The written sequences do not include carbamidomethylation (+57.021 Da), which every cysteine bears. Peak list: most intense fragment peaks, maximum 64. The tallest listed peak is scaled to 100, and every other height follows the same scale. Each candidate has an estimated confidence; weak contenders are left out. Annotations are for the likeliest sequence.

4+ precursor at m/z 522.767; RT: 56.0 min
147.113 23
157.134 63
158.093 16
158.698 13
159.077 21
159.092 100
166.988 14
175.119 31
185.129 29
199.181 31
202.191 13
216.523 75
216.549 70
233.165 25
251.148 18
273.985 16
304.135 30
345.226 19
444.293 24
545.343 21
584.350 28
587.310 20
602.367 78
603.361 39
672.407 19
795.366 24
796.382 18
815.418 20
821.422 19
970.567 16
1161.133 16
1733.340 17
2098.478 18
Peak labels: b3²⁺ (158.093), imm(W) (159.092), y1 (175.119), y3 (345.226), y4 (444.293), y5 (545.343), y6-H2O (584.350), y6 (602.367)
Peptide matches:
- RASYGHSMVVDPWGTVVAR - 0.90
Modified residues: none | Formula: C92H142N28O26S | Calculated monoisotopic mass: 2087.0371 Da | Explained intensity: 32% | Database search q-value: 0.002 | Source protein: Deaminated glutathione amidase (NIT1, Q32LH4) | Species: Bos taurus

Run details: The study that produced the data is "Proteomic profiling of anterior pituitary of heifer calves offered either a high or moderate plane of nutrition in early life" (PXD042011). Derived from Bos taurus. Sample details: material: anterior pituitary; treatment: high plane of nutrition; time: 21 weeks of age. Digest: trypsin. Fragmentation by HCD; spectra measured on Q Exactive HF.